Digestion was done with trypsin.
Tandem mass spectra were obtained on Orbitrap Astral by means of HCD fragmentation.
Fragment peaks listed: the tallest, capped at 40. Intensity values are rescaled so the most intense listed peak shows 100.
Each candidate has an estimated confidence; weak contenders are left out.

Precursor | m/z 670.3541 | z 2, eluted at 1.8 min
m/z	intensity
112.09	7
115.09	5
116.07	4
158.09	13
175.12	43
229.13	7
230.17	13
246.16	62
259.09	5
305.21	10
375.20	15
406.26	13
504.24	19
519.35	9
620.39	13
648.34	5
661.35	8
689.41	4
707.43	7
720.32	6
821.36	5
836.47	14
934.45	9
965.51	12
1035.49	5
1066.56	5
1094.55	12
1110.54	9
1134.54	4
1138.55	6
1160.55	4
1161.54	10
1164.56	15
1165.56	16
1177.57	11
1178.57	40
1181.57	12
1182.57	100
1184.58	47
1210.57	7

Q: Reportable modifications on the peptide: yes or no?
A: Yes, namely a TMTpro tag on the N-terminus.

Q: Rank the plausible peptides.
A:
1. [TMTpro]-TLTSEEEAR (0.99)

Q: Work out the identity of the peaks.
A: 112.09: immonium R-NH3; 158.09: y1-NH3; 175.12: y1; 229.13: y2-NH3; 246.16: y2; 259.09: int(EE); 305.21: whole tag; 375.20: y3; 406.26: b1; 504.24: y4; 519.35: b2; 620.39: b3; 661.35: p-H2O²⁺; 689.41: b4-H2O; 707.43: b4; 720.32: y6; 821.36: y7; 836.47: b5; 934.45: y8; 965.51: b6; 1066.56: a7; 1094.55: b7

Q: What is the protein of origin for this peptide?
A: L-lactate dehydrogenase A chain (LDHA, P00338), residues 307 to 315.